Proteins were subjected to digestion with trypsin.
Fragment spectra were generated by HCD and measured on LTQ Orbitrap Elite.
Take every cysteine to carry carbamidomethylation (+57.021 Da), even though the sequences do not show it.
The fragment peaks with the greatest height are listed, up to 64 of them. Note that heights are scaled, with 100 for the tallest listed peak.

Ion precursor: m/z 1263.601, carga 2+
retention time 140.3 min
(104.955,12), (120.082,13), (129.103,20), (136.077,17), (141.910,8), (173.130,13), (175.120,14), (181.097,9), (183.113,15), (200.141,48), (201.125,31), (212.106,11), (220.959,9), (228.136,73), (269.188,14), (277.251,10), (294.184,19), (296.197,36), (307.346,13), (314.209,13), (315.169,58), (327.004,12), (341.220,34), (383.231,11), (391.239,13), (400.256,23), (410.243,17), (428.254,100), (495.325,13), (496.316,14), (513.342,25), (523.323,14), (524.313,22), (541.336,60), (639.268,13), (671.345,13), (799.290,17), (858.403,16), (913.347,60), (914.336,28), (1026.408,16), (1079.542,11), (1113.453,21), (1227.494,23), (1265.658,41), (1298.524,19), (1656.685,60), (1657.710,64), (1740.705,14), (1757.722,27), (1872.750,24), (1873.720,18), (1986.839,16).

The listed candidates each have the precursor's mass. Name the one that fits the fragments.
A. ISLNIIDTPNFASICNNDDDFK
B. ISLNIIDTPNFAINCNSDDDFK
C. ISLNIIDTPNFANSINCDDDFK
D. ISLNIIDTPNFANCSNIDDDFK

Which one? C, ISLNIIDTPNFANSINCDDDFK. Count the b and y ions that match: 11 for A, 11 for B, 15 for C and 12 for D.

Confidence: 0.99
Labelled peaks: {"428.254": "b4", "228.136": "LN internal", "913.347": "y7", "1656.685": "y14", "541.336": "b5", "315.169": "SLN internal", "200.141": "LN-CO internal", "296.197": "b3-H2O", "341.220": "LNI internal", "201.125": "b2", "1757.722": "y15", "513.342": "a5", "1872.750": "y16", "1227.494": "y10", "400.256": "a4", "524.313": "b5-NH3", "1113.453": "y9", "129.103": "y1-H2O", "294.184": "y2", "1298.524": "y11", "410.243": "b4-H2O", "799.290": "y6", "1026.408": "y8", "183.113": "b2-H2O", "523.323": "b5-H2O", "1740.705": "y15-NH3", "120.082": "immonium F", "314.209": "b3", "173.130": "a2", "639.268": "y5"}